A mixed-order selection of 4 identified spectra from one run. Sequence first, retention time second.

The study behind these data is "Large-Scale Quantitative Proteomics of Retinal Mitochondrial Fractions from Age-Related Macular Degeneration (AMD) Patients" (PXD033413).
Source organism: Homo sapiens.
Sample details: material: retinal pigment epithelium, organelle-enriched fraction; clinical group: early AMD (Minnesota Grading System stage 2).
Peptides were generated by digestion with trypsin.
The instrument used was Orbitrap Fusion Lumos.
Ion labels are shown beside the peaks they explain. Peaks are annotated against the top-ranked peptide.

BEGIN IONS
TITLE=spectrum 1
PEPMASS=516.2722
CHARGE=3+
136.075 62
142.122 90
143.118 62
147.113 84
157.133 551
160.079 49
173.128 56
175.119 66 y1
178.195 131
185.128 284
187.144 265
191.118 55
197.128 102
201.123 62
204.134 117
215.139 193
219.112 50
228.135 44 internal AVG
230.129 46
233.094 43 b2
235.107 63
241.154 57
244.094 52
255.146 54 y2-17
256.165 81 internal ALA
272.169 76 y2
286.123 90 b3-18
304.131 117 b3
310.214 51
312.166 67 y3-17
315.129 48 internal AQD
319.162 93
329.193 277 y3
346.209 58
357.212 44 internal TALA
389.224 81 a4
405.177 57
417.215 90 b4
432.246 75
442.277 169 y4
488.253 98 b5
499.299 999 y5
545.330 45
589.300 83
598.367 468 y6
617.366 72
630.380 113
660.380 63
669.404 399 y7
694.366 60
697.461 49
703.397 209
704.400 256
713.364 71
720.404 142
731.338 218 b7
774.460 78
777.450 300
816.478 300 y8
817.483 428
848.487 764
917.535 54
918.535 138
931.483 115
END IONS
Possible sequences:
  MTALAQDFAVGLGPR [high]
Looks chimeric with: LTLSALLDGK (2+), giving y1 at 147.113, y2 at 204.134, b2 at 215.139, y3 at 319.162, y4 at 432.246, y5 at 545.330, y7 at 703.397, y9 at 917.535
Recorded at 103.6 min

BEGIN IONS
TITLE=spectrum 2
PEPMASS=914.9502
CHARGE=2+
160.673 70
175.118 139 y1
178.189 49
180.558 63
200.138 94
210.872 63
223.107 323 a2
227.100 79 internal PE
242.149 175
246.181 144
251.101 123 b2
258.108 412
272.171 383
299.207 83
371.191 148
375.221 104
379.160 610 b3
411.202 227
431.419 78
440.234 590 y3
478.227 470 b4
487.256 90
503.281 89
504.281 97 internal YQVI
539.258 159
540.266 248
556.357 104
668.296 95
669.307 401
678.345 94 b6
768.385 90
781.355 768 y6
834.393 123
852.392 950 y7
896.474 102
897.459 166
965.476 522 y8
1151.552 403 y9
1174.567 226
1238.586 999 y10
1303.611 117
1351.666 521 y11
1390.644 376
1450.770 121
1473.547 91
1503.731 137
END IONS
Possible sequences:
  SYQVISWLAPEDHQR [high]
Looks chimeric with: GVGIISEGNETVEDIAAR (2+), giving y11 at 1174.567, y12 at 1303.611, y13 at 1390.644, y14 at 1503.731
Recorded at 87.0 min

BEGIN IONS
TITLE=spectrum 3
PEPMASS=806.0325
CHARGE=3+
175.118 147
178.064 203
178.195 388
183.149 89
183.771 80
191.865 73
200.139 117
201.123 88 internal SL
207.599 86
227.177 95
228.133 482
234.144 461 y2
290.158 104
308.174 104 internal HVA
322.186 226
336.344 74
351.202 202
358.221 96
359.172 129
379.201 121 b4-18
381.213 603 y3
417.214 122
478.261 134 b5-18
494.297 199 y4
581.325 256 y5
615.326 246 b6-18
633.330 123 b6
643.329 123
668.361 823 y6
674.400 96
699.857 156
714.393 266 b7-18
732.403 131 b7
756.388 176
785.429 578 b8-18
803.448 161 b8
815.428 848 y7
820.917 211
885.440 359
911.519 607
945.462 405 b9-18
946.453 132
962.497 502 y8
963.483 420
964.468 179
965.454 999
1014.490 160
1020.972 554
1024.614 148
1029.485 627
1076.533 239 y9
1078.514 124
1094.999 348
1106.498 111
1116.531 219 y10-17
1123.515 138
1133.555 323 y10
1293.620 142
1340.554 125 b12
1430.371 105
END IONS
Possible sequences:
  EGPLVHVAC[Carbamidomethyl]C[Carbamidomethyl]C[Carbamidomethyl]GNFFSSLFSK [high]
Recorded at 129.7 min

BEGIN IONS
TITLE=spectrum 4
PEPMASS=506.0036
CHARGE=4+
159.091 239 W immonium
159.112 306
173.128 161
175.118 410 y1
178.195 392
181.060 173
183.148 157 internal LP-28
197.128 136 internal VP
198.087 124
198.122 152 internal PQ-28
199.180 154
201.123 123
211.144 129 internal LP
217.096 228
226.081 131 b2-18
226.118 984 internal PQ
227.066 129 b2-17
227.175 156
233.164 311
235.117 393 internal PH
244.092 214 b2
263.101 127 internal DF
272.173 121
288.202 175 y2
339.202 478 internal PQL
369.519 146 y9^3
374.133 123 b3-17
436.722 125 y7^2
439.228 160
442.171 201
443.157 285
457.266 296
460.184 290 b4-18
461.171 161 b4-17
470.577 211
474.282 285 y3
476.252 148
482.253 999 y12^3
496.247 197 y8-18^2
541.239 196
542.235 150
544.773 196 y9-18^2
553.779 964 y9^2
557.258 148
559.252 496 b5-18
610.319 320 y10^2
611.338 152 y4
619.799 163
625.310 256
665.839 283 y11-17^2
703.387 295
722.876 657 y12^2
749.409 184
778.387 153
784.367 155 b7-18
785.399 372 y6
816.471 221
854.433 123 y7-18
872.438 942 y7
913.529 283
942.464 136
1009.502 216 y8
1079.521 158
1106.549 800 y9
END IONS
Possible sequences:
  QDFSVPQLPHSSSHWLR [high]
Recorded at 74.3 min